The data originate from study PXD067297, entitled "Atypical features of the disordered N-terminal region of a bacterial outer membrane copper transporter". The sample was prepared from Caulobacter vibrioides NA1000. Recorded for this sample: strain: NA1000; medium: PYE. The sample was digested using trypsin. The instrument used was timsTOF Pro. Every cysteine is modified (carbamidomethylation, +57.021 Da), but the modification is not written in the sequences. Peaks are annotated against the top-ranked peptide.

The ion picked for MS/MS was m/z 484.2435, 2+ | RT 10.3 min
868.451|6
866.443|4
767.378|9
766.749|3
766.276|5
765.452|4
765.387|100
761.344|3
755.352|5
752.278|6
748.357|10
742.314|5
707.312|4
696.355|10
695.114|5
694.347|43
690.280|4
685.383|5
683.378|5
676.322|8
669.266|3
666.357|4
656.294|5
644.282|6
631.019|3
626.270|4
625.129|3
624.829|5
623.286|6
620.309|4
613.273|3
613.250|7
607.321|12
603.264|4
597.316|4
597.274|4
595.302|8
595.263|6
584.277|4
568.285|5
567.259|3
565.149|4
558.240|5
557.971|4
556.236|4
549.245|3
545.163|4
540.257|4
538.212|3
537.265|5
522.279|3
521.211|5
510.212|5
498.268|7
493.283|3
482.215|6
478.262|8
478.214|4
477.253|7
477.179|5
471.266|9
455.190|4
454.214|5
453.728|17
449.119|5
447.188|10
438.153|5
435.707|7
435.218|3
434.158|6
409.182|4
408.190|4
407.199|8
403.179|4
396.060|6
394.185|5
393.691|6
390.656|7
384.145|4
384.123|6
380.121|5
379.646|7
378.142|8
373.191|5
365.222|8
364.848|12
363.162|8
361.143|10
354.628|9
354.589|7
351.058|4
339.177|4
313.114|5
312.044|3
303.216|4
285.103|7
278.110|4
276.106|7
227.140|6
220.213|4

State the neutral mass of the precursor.
966.472 Da, found by subtracting 1.00728 from the m/z and multiplying the difference by 2.

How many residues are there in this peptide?
It contains 9 residues.

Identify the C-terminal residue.
Lysine (K).

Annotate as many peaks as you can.
- 365.222: y3 +AFK
- 493.283: y4 +Q
- 607.321: y5 +N
- 694.347: y6 +S
- 765.387: y7 +A
- 866.443: y8 +T
- 603.264: b6
- 748.357: y7-NH3
- 656.294: b7-H2O

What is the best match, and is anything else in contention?
TTASNQAFK
Certainty: confident

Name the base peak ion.
m/z 765.387 is assigned as y7, that is, the last 7 residues (ASNQAFK), charge 1+.

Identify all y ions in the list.
y3, y4, y5, y6, y7 and y8.

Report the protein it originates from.
PHB granule-associated protein, phasin2 (CCNA_02242, A0A0H3CBK2), residues 15 to 23.

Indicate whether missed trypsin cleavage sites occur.
It has none.